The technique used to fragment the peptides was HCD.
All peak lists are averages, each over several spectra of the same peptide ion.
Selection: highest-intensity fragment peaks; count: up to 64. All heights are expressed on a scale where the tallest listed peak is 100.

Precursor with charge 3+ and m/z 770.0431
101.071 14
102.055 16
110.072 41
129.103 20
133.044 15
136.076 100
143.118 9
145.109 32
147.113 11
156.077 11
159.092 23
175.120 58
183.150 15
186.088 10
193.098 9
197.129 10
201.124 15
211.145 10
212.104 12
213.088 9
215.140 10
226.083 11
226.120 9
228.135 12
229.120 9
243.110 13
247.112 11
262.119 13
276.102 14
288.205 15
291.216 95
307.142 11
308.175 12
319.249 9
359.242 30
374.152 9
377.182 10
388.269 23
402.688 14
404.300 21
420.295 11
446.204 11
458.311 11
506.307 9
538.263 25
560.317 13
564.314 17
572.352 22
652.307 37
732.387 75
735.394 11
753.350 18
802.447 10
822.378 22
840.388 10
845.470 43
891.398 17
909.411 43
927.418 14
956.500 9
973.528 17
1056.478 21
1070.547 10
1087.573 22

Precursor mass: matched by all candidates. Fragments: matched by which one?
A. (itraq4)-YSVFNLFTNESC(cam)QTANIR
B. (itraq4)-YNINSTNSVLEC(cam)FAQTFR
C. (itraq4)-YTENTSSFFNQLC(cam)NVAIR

(itraq4)-YTENTSSFFNQLC(cam)NVAIR, listed as C. Matched b and y ions: 3 for A, 2 for B and 15 for C.

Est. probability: 0.99
Peak identities: 101.071 is imm(Q) | 102.055 is imm(E) | 133.044 is imm(C(cam)) | 136.076 is imm(Y) | 145.109 is whole tag | 175.120 is y1 | 243.110 is internal NQ | 262.119 is internal FN | 288.205 is y2 | 308.175 is b1 | 359.242 is y3 | 374.152 is internal C(cam)NV | 458.311 is y4 | 538.263 is b3 | 572.352 is y5 | 652.307 is b4 | 732.387 is y6 | 753.350 is b5 | 822.378 is b6-H2O | 840.388 is b6 | 845.470 is y7 | 909.411 is b7-H2O | 927.418 is b7 | 956.500 is y8-NH3 | 973.528 is y8 | 1056.478 is b8-H2O | 1070.547 is y9-NH3 | 1087.573 is y9